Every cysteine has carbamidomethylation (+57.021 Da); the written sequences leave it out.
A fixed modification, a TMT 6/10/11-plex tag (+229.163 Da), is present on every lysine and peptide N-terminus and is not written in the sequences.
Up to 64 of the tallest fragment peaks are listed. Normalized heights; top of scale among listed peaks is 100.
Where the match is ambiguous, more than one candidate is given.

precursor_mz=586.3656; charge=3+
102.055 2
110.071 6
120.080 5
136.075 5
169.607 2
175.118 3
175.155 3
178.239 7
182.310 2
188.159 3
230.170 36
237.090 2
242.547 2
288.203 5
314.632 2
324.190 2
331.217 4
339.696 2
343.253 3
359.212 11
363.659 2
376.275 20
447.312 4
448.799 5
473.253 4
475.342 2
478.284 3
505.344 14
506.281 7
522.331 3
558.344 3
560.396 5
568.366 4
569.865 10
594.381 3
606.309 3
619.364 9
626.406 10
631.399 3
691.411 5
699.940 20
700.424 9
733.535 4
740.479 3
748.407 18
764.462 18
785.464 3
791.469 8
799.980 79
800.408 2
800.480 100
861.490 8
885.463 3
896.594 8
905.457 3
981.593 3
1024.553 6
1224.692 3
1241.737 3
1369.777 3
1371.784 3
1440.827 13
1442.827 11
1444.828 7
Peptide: EFLEIYKK, secure
Formula: C76[13C]12H140N13[15N]3O20
Monoisotopic mass: 1756.0743 Da
Explained intensity: 37%
Bond coverage: 7 of 7
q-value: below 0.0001
Protein match: Fructose-1,6-bisphosphatase 1 (FBP1, A0ABI7WF20)
Residues: 327-334
Precursor neutral mass: 1756.075 Da
Residues the ladder does not order: none
Ions assigned: cleaved tag = 230.170, y1 = 376.275, y7^2 = 699.940, b4 = 748.407, y4^2 = 505.344, b1 = 359.212, y6^2 = 626.406, y5^2 = 569.865, b3 = 619.364, b5 = 861.490, y3 = 896.594, b2 = 506.281, b6 = 1024.553, b7^2 = 691.411, imm. F = 120.080, y3^2 = 448.799, imm. Y = 136.075, y2 = 733.535, a1 = 331.217, a2 = 478.284, imm. E = 102.055

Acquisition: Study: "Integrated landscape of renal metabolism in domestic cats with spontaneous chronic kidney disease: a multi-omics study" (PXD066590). The specimen is from Felis catus. Sample conditions: material: kidney cortex. The digesting enzyme was trypsin. Instrument: Orbitrap Fusion Lumos.